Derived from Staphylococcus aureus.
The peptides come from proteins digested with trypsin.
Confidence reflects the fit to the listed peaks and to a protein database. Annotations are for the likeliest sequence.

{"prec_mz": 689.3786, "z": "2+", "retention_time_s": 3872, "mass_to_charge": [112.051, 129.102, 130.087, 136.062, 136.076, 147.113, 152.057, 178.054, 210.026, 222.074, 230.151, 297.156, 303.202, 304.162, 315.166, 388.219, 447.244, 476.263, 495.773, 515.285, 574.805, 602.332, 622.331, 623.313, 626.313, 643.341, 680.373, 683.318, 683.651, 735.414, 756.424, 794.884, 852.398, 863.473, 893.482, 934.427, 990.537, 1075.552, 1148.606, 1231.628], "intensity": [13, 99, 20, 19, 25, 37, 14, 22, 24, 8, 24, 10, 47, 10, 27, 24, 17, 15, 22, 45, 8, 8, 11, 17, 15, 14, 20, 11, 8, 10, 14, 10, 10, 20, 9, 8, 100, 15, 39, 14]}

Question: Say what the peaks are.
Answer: 990.537 (y9); 129.102 (y1-18); 303.202 (y3); 515.285 (y5); 1148.606 (y11); 147.113 (y1); 388.219 (b4); 230.151 (b2); 495.773 (y9^2); 863.473 (b8); 130.087 (y1-17); 680.373 (precursor-18^2); 447.244 (y8^2); 476.263 (internal PHIQ); 626.313 (y6-17); 1075.552 (b10); 756.424 (y7); 643.341 (y6); 622.331 (b6); 735.414 (b7); 893.482 (y8); 574.805 (y11^2)

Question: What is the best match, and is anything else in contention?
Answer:
#1 TKGTPHIQPN(deam)GVK - 0.99

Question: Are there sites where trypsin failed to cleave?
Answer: 1 skipped, after K2.

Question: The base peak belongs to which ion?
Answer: Identity of m/z 990.537: y9 - the last 9 residues (PHIQPNGVK), charge 1+.

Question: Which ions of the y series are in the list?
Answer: y1, y3, y5, y6, y7, y8, y9 and y11.

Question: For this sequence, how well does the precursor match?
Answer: The expected m/z is 689.3779, making the error +1.0 ppm.